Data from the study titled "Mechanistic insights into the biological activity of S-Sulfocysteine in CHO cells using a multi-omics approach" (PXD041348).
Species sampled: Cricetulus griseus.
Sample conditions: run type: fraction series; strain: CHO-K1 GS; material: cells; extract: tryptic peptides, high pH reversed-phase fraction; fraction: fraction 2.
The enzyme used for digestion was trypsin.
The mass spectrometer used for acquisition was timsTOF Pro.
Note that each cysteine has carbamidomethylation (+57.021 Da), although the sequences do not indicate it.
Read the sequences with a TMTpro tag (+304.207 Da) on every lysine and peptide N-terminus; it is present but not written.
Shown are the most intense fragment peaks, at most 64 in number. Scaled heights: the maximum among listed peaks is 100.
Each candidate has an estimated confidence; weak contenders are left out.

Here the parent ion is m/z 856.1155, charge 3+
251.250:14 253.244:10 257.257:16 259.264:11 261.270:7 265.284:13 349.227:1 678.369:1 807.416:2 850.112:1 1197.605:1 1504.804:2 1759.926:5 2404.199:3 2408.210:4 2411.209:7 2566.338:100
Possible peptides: {"SSAQEPSAPGKAEASGEQAR": 0.60, "anything else": 0.40}
Neutral mass: 2565.325 Da
Labelled peaks: precursor = 2566.338 | y15 = 1759.926 | y12 = 1504.804 | b5 = 807.416 | precursor-H2O³⁺ = 850.112 | b4 = 678.369